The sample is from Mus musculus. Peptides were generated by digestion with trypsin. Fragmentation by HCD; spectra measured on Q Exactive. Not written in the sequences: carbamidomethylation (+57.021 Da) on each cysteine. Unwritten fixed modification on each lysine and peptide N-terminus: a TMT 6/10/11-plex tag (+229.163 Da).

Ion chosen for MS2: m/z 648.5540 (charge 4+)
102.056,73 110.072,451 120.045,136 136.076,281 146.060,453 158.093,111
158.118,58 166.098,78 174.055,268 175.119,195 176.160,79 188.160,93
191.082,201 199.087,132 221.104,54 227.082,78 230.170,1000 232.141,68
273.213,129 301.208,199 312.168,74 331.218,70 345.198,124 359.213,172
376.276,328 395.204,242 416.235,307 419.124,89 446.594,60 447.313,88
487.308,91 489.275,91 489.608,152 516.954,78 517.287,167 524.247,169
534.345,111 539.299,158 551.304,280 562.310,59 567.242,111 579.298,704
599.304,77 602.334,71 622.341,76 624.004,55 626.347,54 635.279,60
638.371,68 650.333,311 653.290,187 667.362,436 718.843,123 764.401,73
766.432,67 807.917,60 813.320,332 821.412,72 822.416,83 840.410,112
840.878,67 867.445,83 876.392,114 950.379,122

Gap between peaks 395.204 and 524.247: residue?
The peaks are 129.043 apart, matching glutamate (E) with residue mass 129.043.

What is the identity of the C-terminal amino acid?
R, arginine.

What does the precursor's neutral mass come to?
2590.187 Da, where the mass equals 4 times (m/z − 1.00728).

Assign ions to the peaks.
m/z 175.119: y1 +R
m/z 232.141: y2 +G
m/z 395.204: y3 +Y
m/z 524.247: y4 +E
m/z 653.290: y5 +E
m/z 813.320: y6 +C
m/z 950.379: y7 +H
m/z 718.843: y9(2+) +KE
m/z 840.878: y11(2+) +ED
m/z 876.392: y12(2+) +A
m/z 359.213: b1 +E
m/z 416.235: b2 +G
m/z 579.298: b3 +Y
m/z 650.333: b4 +A
m/z 840.410: b5 +W[+3.9949]
m/z 821.412: b10(2+)
m/z 158.093: y1-NH3
m/z 635.279: y5-H2O
m/z 331.218: a1
m/z 551.304: a3
m/z 622.341: a4
m/z 419.124: internal-CEE
m/z 487.308: internal-KE
m/z 602.334: internal-EDK
m/z 102.056: imm(E)
m/z 110.072: imm(H)
m/z 136.076: imm(Y)
m/z 230.170: tag ion

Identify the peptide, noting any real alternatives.
EGYAW[+3.9949]AEDKEHCEEYGR
P(correct): 90%
Also possible: none close

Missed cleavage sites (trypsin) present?
After K9; 1 in total.

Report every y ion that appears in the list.
y1, y2, y3, y4, y5, y6, y7, y9, y11 and y12.

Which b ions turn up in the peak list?
b1, b2, b3, b4, b5 and b10.